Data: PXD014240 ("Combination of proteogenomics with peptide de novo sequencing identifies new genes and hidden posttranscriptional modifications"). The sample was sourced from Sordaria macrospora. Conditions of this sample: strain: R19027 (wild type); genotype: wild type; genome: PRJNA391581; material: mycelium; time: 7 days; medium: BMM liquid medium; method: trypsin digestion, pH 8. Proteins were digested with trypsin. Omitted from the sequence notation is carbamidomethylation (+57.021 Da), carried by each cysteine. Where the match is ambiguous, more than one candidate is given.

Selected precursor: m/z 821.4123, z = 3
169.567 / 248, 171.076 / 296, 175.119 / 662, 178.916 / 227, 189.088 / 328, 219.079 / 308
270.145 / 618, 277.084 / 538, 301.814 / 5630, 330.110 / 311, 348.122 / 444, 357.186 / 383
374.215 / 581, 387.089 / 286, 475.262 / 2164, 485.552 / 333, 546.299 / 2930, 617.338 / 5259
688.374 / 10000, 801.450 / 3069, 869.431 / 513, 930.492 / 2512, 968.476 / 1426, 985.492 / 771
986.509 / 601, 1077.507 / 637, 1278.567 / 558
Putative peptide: STVNNLENLLSEAM(ox)ELAAATAQR [90%]
Mods: oxidation on M14
Calculated monoisotopic mass: 2461.2119 Da
Error: +1.3 ppm
Explained intensity: 78%
Bond coverage: 10 of 22
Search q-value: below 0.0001
Source protein: Polyamine transport protein (SMACR_02698, A0A8S9A056)
Position in protein: 181-203
Species: Sordaria macrospora
Ion assignments:
171.076 b2-H2O
175.119 y1
189.088 b2
219.079 AM(ox) internal
270.145 b3-H2O
277.084 M(ox)E internal
330.110 EAM(ox)-H2O internal
348.122 EAM(ox) internal
357.186 y3-NH3
374.215 y3
475.262 y4
546.299 y5
617.338 y6
688.374 y7
801.450 y8
930.492 y9
968.476 b9-NH3
985.492 b9